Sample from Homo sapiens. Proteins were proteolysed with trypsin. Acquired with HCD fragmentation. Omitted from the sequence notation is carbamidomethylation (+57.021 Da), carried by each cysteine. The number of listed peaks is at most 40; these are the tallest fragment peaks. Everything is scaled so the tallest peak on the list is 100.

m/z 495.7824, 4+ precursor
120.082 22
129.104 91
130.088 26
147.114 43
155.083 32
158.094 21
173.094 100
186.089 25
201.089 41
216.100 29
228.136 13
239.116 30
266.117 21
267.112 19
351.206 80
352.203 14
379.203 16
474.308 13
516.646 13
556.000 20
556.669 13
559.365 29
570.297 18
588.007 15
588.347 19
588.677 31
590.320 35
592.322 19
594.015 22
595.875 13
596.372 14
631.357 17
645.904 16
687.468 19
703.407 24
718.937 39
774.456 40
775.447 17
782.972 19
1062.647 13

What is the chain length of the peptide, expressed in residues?
It has 17 residues.

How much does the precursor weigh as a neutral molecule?
Evaluating 4 × (m/z − 1.00728) gives 1979.100 Da.

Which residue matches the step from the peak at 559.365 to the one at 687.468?
gap=128.103; residue=lysine (K); residue mass=128.095

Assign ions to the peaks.
imm. F (120.082) | y1-H2O (129.104) | y1-NH3 (130.088) | y1 (147.114) | a2 (173.094) | b2 (201.089) | internal NT (216.100) | internal NI (228.136) | y8(2+) (474.308) | y14(3+) (556.000) | y5 (559.365) | y15(3+) (594.015) | y10(2+) (595.875) | y10(2+) M+1 (596.372) | y6 (687.468) | y12(2+) (718.937) | y13-NH3(2+) (774.456) | y13(2+) (782.972) | y9 (1062.647)

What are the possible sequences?
AENTQFVKDFLKGNIKK - high

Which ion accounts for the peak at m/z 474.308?
Ion: y8(2+). m/z: 474.308. Corresponds to the last 8 residues (FLKGNIKK), charge 2+.